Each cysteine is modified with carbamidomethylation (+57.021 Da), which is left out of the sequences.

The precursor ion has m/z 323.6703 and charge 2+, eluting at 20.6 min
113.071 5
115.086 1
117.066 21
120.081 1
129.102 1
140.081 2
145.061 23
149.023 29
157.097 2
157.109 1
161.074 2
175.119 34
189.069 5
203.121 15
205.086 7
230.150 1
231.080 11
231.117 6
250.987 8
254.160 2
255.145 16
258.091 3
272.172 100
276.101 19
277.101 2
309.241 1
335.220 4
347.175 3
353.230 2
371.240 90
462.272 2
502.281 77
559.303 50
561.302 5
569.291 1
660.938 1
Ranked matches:
* SGMVPR (99%)
Calculated monoisotopic mass: 645.3268 Da
Intensity explained: 84%
Protein: Heat shock protein beta-8 (HSPB8, Q9UJY1)
Precursor neutral mass: 645.326 Da
Fragment ions: 117.066 [a2]; 145.061 [b2]; 157.109 [y1-H2O]; 161.074 [internal GM-CO]; 175.119 [y1]; 189.069 [internal GM]; 203.121 [internal MV-CO]; 231.117 [internal MV]; 254.160 [y2-H2O]; 255.145 [y2-NH3]; 258.091 [b3-H2O]; 272.172 [y2]; 276.101 [b3]; 353.230 [y3-H2O]; 371.240 [y3]; 502.281 [y4]; 559.303 [y5]

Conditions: Sampled organism(s): Homo sapiens. The sample was digested using trypsin. Ions fragmented via HCD.